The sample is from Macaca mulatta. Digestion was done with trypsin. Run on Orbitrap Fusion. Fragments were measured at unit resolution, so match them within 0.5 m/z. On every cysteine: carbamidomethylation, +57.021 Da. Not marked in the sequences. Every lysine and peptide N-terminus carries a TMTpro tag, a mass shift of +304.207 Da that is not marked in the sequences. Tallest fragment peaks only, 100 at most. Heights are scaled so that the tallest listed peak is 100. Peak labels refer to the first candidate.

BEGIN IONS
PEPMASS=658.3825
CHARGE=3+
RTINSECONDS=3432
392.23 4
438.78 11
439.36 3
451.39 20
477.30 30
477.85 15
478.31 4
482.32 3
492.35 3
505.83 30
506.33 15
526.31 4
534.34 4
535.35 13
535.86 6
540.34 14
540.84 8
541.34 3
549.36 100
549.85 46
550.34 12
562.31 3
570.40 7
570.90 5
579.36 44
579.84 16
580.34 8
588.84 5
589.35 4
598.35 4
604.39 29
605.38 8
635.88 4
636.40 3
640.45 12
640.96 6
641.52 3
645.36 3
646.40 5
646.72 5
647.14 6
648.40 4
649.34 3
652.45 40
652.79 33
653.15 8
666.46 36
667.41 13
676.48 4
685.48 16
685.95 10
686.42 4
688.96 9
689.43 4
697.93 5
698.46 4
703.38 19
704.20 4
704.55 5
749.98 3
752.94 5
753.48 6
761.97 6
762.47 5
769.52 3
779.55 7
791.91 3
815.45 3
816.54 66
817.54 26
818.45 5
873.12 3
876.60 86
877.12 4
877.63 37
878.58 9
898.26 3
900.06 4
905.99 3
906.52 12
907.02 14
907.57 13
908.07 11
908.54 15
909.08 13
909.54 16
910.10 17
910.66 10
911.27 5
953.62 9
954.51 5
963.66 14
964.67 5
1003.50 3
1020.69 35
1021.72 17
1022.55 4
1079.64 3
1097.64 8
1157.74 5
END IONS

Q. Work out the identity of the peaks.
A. b1 at 392.23, y5(2+) at 438.78, y1 at 451.39, b6(2+) at 477.30, y6(2+) at 482.32, b7(2+) at 505.83, b8-H2O(2+) at 540.34, b8(2+) at 549.36, y2 or y8(2+) at 579.36, b3 at 604.39, b3 iso1 at 605.38, y9(2+) at 635.88, precursor-H2O(3+) at 652.45, y3 at 666.46, y3 iso1 at 667.41, y10(2+) or b4-H2O at 685.48, b11-H2O(2+) at 688.96, b11(2+) at 697.93, b4 at 703.38, b4 iso1 at 704.20, b12(2+) at 761.97, y4 at 779.55, b5 at 816.54, b5 iso1 at 817.54, y5 at 876.60, b6 at 953.62, b6 iso1 at 954.51, y6 at 963.66, y6 iso1 at 964.67, y7 at 1020.69, y7 iso1 at 1021.72, b8-H2O at 1079.64, b8 at 1097.64, y8 at 1157.74

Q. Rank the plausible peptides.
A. SPDVIHGSPISQK - firm, 99%

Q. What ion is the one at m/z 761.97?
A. The peak at m/z 761.97 is assigned to b12(2+), which represents the first 12 residues (SPDVIHGSPISQ), charge 2+.

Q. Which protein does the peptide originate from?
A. Complement factor H (CFH, H9H3P6), residues 212 to 224; the same sequence is also encoded elsewhere (other genes: 2).

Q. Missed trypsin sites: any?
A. No missed cleavages.